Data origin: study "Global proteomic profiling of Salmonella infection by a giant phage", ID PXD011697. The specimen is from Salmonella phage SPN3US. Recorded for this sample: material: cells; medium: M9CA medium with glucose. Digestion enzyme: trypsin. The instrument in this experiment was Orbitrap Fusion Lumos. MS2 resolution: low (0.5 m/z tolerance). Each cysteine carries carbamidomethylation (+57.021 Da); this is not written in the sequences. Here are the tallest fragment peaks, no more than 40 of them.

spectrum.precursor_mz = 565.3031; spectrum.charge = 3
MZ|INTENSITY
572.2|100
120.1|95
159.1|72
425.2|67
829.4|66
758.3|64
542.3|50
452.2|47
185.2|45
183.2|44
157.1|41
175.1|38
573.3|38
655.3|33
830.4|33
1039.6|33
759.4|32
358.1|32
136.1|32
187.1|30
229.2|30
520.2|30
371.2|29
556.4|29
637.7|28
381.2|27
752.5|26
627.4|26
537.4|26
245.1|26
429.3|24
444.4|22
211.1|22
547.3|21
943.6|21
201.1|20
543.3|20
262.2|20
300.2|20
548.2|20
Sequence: LALDELPLAWFYSR
Assignment confidence: favoured, 65%
Runners-up: LALDELPIAWFYSR - outside chance, 35%
These differ only by I and L, which have the same mass.
Peak annotations (first sequence):
572.2 y4
120.1 immonium F
159.1 immonium W
425.2 y3
829.4 y6
758.3 y5
542.3 b5
185.2 b2
157.1 a2 or y1-H2O
175.1 y1
573.3 y4 isotope
655.3 b6
830.4 y6 isotope
1039.6 y8
759.4 y5 isotope
136.1 immonium Y
520.2 y8²⁺
752.5 b7
627.4 a6
245.1 y2-NH3
543.3 b5 isotope
262.2 y2